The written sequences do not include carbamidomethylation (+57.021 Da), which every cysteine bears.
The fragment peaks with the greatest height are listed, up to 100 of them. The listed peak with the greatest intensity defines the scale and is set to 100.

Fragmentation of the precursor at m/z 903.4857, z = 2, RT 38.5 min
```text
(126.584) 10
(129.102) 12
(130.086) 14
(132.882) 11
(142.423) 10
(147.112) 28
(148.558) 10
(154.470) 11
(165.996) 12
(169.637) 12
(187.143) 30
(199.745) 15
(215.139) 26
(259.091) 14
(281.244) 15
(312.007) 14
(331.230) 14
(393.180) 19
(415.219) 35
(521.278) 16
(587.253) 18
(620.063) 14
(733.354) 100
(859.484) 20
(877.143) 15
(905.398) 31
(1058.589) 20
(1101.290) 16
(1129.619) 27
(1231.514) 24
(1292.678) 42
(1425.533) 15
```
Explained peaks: 129.102 = y1-H2O, 130.086 = y1-NH3, 147.112 = y1, 187.143 = a2, 215.139 = b2, 331.230 = y3, 415.219 = b4, 521.278 = y10-NH3++, 859.484 = y8, 1058.589 = y10, 1129.619 = y11, 1292.678 = y12
Shortlist:
#1 TIAEVYAAQGEVDKALK, probability 0.99
Monoisotopic mass: 1804.9571 Da | Backbone bonds with an ion: 8 of 16 | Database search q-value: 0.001

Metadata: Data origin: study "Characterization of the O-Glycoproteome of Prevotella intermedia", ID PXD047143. The sample originates from Prevotella intermedia ATCC 25611 = DSM 20706. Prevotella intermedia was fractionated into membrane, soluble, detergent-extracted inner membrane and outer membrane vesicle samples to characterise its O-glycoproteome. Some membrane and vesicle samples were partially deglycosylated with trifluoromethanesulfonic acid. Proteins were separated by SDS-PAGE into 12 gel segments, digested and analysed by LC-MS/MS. Conditions of this sample: strain: ATCC 25611. For digestion, trypsin was used. Acquisition instrument: Orbitrap Fusion Lumos.